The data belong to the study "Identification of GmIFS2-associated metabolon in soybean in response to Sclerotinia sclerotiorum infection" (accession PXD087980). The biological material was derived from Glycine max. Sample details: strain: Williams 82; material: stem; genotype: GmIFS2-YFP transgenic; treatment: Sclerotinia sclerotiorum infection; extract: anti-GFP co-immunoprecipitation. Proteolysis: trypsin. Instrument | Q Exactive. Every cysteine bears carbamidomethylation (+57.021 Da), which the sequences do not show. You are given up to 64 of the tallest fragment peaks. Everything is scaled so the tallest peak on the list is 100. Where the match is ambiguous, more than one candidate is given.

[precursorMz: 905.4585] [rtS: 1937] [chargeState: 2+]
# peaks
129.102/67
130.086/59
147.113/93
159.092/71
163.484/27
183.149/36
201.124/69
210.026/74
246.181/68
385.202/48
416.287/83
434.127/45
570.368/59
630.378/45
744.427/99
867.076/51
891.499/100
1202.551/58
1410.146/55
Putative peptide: LSQM[Oxidation]NTDLFGGVDAVVK, probability 0.90
Chemical formula: C78H128N20O27S | Calculated mass: 1808.8979 Da | Bond coverage: 7 of 16 | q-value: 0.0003 | Precursor neutral mass: 1808.902 Da | Order not fixed by the main ion series: L1-S2, Q3-L8, V12-D13, A14-V15
Peak assignments: y1 at 147.113; y2 at 246.181; y4 at 416.287; y6 at 630.378; y8 at 744.427; y9 at 891.499; b2 at 201.124; y1-H2O at 129.102; y1-NH3 at 130.086